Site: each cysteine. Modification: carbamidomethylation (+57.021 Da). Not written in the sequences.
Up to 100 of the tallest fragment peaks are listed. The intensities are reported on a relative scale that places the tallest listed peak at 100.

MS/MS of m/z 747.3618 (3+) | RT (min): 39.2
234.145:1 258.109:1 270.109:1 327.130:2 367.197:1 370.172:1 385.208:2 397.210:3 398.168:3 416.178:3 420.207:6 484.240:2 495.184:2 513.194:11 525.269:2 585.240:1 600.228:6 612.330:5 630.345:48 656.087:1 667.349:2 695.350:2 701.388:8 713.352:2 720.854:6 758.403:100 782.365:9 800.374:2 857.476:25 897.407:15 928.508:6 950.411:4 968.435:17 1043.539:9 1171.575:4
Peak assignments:
y2 234.145
y4 420.207
y6 630.345
y7 701.388
y8 758.403
y9 857.476
y10 928.508
y11 1043.539
y16 2+ 720.854
b3 258.109
b5 416.178
b8 713.352
b9 800.374
y6-H2O 612.330
b4-H2O 327.130
b5-H2O 398.168
b9-H2O 782.365
internal PGD 270.109
internal PSLS 385.208
internal PLGE 397.210
internal PLGES 484.240
internal PGDGAD 513.194
Best candidate: AADSAPSLSPGDGADAVGAPLGESK - 99%
PTMs: none | Theoretical neutral mass: 2239.0604 Da | Precursor mass error: +1.4 ppm | Matched intensity: 82% | Bond coverage: 12 of 24 | Source protein: Hypothetical membrane protein (CMN_02345, A0AAI9EL15) | Position in protein: 115-139 | Stretches of unproven order: A1-D3, S4-A5, P6-L8, P10-A14, P20-L21, G22-E23, S24-K25

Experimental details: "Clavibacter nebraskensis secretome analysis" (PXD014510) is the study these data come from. Sampled organism(s): Clavibacter nebraskensis NCPPB 2581. Conditions of this sample: material: bacterial secretome; strain: DOAB232 (weakly aggressive); medium: tomato xylem sap (non-host). The peptides result from digestion with trypsin. Instrument used: Q Exactive.